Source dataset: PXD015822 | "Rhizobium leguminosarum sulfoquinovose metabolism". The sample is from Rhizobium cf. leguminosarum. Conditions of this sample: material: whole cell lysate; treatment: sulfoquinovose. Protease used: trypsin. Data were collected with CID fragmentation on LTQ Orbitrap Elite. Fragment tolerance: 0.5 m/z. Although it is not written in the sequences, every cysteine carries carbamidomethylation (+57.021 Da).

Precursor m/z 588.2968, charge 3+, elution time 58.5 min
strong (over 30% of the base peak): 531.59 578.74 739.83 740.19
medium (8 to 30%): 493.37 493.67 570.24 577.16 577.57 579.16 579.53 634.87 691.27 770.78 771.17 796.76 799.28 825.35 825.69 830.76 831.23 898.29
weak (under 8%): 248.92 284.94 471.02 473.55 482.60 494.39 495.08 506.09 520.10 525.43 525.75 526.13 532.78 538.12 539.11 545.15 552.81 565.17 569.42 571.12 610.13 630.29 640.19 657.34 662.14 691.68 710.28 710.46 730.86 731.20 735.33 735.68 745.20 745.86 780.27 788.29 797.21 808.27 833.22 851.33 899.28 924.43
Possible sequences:
1) LGNPLDPDTSLGPMAHK - 99%
Modifications: none | Molecular formula: C76H123N21O25S | Calculated mass: 1761.8720 Da | Error: -1.9 ppm | Matched intensity: 33% | Neutral mass: 1761.869 Da | Residues whose order the peaks leave open: P7-L11, G12-K17
Explained peaks: 640.19 y6+; 577.16 y11++; 634.87 y12++ +D; 691.27 y13++ +L; 739.83 y14++ +P; 493.67 y14+++; 796.76 y15++ +N; 531.59 y15+++; 825.35 y16++ +G